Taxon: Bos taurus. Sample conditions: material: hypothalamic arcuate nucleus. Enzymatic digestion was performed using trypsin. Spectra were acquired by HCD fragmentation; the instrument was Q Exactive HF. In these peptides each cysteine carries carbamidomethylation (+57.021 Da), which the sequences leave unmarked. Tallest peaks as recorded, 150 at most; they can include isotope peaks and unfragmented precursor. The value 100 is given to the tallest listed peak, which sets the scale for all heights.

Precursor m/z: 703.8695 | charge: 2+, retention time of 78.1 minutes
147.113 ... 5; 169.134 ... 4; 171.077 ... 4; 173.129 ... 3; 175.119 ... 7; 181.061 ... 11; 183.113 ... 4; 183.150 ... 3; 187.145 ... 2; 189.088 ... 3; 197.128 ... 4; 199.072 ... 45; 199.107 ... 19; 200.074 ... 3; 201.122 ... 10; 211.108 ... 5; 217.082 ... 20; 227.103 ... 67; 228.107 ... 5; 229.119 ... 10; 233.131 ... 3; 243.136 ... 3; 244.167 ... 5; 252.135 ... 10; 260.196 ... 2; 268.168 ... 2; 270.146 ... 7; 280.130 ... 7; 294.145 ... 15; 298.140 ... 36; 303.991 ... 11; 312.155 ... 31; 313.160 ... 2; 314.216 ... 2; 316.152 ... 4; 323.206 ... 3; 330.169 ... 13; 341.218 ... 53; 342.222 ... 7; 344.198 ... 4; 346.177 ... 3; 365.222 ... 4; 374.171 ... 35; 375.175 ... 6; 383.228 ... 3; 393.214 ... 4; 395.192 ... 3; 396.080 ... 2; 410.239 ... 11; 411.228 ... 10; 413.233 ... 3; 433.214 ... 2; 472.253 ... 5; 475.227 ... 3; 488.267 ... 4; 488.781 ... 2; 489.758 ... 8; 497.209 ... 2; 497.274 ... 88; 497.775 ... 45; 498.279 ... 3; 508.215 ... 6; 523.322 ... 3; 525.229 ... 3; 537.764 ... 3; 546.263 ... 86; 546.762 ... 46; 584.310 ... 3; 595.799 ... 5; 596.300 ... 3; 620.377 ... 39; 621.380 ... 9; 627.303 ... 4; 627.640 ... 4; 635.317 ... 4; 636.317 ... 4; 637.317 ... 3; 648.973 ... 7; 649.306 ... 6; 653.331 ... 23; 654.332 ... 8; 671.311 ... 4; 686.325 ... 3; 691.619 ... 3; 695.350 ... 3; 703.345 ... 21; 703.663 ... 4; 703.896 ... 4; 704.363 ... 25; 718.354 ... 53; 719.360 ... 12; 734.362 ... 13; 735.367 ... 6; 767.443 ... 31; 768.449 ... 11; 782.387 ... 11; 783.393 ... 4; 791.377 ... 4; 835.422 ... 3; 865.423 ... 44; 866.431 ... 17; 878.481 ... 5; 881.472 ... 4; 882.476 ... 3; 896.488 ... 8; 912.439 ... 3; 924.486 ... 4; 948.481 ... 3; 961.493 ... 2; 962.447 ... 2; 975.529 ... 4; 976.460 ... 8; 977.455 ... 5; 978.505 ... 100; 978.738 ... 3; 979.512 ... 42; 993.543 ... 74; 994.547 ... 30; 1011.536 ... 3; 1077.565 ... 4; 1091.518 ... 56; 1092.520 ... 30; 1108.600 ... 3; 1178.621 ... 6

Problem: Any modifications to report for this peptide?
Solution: No, there is none to report.

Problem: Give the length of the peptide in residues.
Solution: The peptide has 12 residues.

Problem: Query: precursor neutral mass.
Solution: 1405.724 Da, where the mass equals 2 times (m/z − 1.00728).

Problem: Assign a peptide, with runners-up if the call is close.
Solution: EVTVPVFYPAER
ID confidence: 0.99

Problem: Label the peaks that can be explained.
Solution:
* 978.505 = y8
* 979.512 = y8 M+1
* 312.155 = b3-H2O
* 330.169 = b3
* 782.387 = y6
* 229.119 = b2
* 201.122 = a2
* 411.228 = b4-H2O
* 489.758 = y8++
* 175.119 = y1
* 1178.621 = y10
* 472.253 = y4
* 211.108 = b2-H2O
* 783.393 = y6 M+1
* 1077.565 = y9
* 635.317 = y5
* 695.350 = precursor-NH3++
* 313.160 = b3-H2O M+1

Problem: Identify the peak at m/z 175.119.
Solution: m/z 175.119: y1, the last residue (R), charge 1+.

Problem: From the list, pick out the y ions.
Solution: y1, y4, y5, y6, y8, y9 and y10.